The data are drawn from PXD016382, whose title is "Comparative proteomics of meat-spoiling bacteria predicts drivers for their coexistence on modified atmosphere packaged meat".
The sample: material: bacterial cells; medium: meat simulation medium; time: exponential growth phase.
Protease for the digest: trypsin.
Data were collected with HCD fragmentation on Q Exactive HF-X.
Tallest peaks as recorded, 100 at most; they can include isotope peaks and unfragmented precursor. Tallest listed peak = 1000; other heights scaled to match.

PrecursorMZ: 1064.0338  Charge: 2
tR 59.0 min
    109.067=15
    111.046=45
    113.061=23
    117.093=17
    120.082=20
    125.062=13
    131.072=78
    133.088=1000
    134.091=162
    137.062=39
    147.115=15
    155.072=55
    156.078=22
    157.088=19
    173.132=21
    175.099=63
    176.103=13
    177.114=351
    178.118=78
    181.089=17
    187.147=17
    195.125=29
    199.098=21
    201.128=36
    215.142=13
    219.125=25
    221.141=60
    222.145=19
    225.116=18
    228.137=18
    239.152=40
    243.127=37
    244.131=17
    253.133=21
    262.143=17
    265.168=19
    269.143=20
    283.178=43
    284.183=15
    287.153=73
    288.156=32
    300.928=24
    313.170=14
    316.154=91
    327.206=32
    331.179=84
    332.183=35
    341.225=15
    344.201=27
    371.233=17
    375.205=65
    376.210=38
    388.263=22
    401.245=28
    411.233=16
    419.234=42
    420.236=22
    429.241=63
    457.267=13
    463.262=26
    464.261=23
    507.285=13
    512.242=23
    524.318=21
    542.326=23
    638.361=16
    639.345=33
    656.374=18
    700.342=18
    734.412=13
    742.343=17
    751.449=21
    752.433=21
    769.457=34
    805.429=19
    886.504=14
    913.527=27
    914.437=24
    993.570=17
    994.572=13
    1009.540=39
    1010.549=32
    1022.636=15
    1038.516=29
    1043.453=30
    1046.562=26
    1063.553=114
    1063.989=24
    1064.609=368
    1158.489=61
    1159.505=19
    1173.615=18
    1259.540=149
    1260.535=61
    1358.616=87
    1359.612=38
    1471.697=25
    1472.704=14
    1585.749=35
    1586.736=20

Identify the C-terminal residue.
Lysine, i.e. K.

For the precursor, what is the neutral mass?
2126.053 Da; that is (m/z − 1.00728) times 2.

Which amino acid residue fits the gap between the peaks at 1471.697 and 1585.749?
Taking the difference yields 114.052, in agreement with asparagine (N), residue mass 114.043.

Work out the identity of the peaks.
147.12,y1+
173.13,a2+
201.13,b2+
244.13,y2-H2O+
262.14,y2+
316.15,b3+
401.25,a4+
411.23,b4-H2O+
429.24,b4+
512.24,y4+
524.32,b5-H2O+
542.33,b5+
638.36,b6-H2O+
639.35,b6-NH3+
656.37,b6+
742.34,y6+
751.45,b7-H2O+
752.43,b7-NH3+
769.46,b7+
1158.49,y10+
1259.54,y11+
1260.54,y11+ M+1
1358.62,y12+
1359.61,y12+ M+1
1471.70,y13+
1472.70,y13+ M+1
1585.75,y14+

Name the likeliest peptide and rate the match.
- TVDILNLVTN(+0.98)ETATESYDK: 0.98